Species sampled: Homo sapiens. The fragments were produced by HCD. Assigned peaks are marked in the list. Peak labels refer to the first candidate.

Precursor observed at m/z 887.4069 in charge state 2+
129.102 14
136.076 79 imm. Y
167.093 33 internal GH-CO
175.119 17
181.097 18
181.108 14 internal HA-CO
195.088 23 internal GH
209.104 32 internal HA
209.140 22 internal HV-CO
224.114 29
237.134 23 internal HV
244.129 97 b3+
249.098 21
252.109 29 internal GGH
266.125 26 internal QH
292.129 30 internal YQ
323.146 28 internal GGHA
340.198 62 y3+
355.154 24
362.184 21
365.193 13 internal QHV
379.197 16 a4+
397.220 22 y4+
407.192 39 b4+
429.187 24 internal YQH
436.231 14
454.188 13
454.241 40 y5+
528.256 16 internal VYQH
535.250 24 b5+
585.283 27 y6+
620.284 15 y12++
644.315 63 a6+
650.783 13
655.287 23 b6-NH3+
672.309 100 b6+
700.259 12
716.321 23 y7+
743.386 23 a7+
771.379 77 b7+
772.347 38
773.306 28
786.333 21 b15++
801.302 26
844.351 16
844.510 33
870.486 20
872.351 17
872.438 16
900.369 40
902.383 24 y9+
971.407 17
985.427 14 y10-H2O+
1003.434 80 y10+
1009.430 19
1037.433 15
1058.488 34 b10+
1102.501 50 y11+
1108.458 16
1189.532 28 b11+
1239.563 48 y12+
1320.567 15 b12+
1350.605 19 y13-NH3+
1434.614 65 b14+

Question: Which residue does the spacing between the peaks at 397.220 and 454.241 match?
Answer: Gap 57.021: glycine (G), residue mass 57.021.

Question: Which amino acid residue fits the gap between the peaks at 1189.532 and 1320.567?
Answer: The gap amounts to 131.035; the matching residue is methionine (M) at residue mass 131.040.

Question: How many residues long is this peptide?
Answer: Its length is 17 residues.

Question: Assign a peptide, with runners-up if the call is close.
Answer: SGVYQHVTGEMMGGHAI - high

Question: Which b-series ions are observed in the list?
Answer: b3, b4, b5, b6, b7, b10, b11, b12, b14 and b15.

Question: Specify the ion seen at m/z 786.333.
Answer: The signal at m/z 786.333 corresponds to b15++, namely the first 15 residues (SGVYQHVTGEMMGGH), charge 2+.

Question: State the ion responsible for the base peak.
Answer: You are looking at b6+ at m/z 672.309, which corresponds to the first 6 residues (SGVYQH), charge 1+.